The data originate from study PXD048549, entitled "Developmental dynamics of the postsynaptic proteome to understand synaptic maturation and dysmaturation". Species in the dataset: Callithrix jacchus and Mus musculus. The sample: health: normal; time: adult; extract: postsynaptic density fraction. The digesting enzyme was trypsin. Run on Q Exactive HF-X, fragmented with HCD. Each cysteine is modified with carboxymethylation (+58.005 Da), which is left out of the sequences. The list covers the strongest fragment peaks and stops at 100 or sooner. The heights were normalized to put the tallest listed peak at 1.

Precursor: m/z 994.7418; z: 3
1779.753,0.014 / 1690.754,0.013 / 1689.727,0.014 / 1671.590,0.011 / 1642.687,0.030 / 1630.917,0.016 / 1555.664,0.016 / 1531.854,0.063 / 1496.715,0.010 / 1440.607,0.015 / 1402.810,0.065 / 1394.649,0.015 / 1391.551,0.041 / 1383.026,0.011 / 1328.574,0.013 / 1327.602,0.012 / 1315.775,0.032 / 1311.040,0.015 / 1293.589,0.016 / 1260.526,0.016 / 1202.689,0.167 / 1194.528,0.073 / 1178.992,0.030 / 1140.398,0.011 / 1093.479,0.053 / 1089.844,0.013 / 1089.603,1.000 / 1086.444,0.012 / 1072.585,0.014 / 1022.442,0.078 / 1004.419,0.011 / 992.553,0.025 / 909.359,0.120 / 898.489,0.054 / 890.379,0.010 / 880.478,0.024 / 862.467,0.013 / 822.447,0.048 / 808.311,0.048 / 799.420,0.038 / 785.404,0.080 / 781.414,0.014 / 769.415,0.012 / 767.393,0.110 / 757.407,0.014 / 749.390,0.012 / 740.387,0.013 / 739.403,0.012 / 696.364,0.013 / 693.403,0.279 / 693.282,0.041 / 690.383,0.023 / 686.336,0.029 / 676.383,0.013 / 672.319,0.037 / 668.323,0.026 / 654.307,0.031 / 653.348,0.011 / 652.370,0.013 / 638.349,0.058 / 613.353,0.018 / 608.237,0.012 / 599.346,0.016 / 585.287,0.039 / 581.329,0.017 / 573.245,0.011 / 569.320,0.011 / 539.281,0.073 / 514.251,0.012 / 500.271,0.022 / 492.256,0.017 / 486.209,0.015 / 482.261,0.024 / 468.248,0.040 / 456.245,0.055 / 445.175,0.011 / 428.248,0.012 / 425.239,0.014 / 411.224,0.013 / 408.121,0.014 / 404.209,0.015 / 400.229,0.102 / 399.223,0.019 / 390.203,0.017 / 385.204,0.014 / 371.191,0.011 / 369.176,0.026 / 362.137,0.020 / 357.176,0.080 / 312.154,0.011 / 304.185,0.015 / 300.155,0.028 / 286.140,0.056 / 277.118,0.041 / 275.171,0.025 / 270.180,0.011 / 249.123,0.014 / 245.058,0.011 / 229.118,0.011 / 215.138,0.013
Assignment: TVCTYWEDFHSCTVTALTDCQEGAK
Conf.: 0.99
PTMs: only the fixed ones
Calculated monoisotopic mass: 2981.2041 Da
Error: -0.2 ppm
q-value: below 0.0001
Observed mass: 2981.204 Da
Order not fixed by the main ion series: T1-V2, W6-F9, C20-Q21, A24-K25
Labelled peaks: 275.17 [y3] | 362.14 [b3] | 404.21 [y4] | 445.18 [b4-H2O] | 608.24 [b5-H2O] | 693.28 [y6] | 808.31 [y7] | 890.38 [y16^2] | 909.36 [y8] | 1004.42 [y9-H2O] | 1022.44 [y9] | 1093.48 [y10] | 1178.99 [y20^2] | 1194.53 [y11] | 1260.53 [y21^2] | 1293.59 [y12] | 1311.04 [y22^2] | 1383.03 [b23^2] | 1391.55 [y23^2] | 1394.65 [y13] | 1555.66 [y14] | 1642.69 [y15] | 1671.59 [b13-H2O] | 1779.75 [y16]
Probable co-eluting peptide: ADVAVESLIPGLEPPVPQR (2+), giving 286.14 [b3] | 357.18 [b4] | 400.23 [y3] | 456.25 [b5] | 585.29 [b6] | 672.32 [b7] | 693.40 [y6] | 785.40 [b8] | 822.45 [y7] | 898.49 [b9] | 992.55 [y9] | 1089.60 [y10] | 1202.69 [y11] | 1315.78 [y12] | 1402.81 [y13] | 1630.92 [y15]